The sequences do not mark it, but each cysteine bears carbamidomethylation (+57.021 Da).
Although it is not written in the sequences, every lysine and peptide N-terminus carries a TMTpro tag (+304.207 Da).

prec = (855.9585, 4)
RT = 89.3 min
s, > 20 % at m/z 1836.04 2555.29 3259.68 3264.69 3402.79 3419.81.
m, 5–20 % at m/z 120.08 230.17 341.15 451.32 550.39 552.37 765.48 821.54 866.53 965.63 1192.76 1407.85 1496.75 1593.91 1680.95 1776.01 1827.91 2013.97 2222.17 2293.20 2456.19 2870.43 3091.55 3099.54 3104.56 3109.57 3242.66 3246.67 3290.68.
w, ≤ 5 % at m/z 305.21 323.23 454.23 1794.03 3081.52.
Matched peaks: none made
Proposed peptide: not identified
Observed mass: 3419.805 Da

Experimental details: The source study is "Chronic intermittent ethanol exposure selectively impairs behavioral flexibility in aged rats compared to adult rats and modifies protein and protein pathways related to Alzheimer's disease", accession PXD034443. The sample comes from Rattus norvegicus. Sample details: material: hippocampus; time: young adult (8 weeks old at start); tmt mix: ethanol gavage and water gavage rats; fraction: 9. The digestion used trypsin. Note that the instrument was Q Exactive HF.